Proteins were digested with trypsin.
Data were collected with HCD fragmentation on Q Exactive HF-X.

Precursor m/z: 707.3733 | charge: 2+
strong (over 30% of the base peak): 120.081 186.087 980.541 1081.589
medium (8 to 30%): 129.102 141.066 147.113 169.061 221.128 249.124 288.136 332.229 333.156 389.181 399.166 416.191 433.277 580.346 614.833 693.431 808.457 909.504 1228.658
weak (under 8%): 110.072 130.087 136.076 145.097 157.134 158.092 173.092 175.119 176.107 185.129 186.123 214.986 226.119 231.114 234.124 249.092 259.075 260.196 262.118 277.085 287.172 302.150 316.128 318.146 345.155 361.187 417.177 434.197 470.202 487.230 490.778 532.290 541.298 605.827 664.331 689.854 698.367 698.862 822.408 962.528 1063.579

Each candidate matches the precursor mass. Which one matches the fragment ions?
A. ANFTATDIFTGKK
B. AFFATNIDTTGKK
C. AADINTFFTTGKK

A: ANFTATDIFTGKK. Matching the b and y ions to the spectrum gives 15 for A, 3 for B and 3 for C.

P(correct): 0.99
Assignments:
mz,ion
147.113,y1 +K
332.229,y3 +GK
433.277,y4 +T
580.346,y5 +F
693.431,y6 +I
808.457,y7 +D
909.504,y8 +T
980.541,y9 +A
490.778,y9 2+
1081.589,y10 +T
541.298,y10 2+
1228.658,y11 +F
614.833,y11 2+
186.087,b2 +AN
333.156,b3 +F
129.102,y1-H2O
130.087,y1-NH3
962.528,y9-H2O
1063.579,y10-H2O
532.290,y10-H2O 2+
605.827,y11-H2O 2+
169.061,b2-NH3
316.128,b3-NH3
416.191,b4-H2O
417.177,b4-NH3
487.230,b5-H2O
158.092,a2
698.367,p-H2O 2+
698.862,p-NH3 2+
145.097,internal TA-CO
173.092,internal TA
186.123,internal GK
221.128,internal FT-CO
231.114,internal FT-H2O
234.124,internal NF-CO
249.124,internal FT
262.118,internal NF
287.172,internal TGK
120.081,immonium F